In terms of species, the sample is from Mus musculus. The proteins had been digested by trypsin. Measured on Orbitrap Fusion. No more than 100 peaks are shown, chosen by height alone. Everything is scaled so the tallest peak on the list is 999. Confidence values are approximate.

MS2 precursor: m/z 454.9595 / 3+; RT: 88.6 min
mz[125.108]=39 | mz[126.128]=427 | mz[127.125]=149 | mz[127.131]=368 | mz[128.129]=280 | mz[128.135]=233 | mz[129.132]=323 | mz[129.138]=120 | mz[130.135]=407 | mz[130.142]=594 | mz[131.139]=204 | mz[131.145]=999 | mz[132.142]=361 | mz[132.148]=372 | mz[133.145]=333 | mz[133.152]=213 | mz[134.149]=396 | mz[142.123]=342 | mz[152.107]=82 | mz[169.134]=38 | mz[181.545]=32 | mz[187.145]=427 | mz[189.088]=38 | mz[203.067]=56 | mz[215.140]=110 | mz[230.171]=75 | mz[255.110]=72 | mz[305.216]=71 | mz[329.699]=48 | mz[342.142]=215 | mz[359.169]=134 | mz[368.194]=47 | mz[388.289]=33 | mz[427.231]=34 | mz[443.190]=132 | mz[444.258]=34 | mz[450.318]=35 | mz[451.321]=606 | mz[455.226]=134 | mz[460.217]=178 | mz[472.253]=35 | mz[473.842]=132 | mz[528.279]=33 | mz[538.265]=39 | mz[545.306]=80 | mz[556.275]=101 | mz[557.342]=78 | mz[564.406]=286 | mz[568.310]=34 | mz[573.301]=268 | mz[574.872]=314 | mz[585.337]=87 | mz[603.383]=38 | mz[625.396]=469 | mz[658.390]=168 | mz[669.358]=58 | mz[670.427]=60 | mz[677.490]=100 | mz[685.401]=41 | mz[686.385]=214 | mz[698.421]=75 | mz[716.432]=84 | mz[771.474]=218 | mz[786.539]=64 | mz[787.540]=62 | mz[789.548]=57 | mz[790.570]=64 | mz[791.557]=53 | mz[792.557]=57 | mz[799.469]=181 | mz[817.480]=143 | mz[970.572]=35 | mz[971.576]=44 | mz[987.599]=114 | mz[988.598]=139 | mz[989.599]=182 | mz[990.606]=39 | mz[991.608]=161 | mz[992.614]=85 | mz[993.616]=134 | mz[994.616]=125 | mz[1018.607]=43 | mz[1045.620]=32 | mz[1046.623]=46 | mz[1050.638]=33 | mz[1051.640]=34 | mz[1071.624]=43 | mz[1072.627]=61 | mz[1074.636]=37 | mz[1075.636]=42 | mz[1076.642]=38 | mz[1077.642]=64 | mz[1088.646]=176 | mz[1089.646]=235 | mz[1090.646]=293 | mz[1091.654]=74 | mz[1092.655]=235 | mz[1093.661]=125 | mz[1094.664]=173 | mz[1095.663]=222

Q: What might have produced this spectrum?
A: {"ITSDRLLIK[TMTpro]": 0.99}

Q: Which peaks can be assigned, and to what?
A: 126.13 [tag reporter], 127.13 [tag reporter], 127.13 [tag reporter], 128.13 [tag reporter], 128.14 [tag reporter], 129.13 [tag reporter], 129.14 [tag reporter], 130.14 [tag reporter], 130.14 [tag reporter], 131.14 [tag reporter], 131.15 [tag reporter], 132.14 [tag reporter], 132.15 [tag reporter], 133.15 [tag reporter], 133.15 [tag reporter], 134.15 [tag reporter], 187.15 [a(2)], 215.14 [b(2)], 305.22 [cleaved tag], 359.17 [int SDR], 451.32 [y(1)], 460.22 [int TSDR], 472.25 [int SDRL], 473.84 [y(5)++], 545.31 [a(5)], 556.28 [b(5)-NH3], 564.41 [y(2)], 573.30 [b(5)], 574.87 [y(7)++], 625.40 [y(8)++], 658.39 [a(6)], 669.36 [b(6)-NH3], 677.49 [y(3)], 686.39 [b(6)], 771.47 [a(7)], 790.57 [y(4)], 799.47 [b(7)]

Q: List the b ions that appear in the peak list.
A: b2, b5, b6 and b7.

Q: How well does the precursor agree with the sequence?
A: The deviation from the calculated m/z of 454.9595 is 0.0 ppm.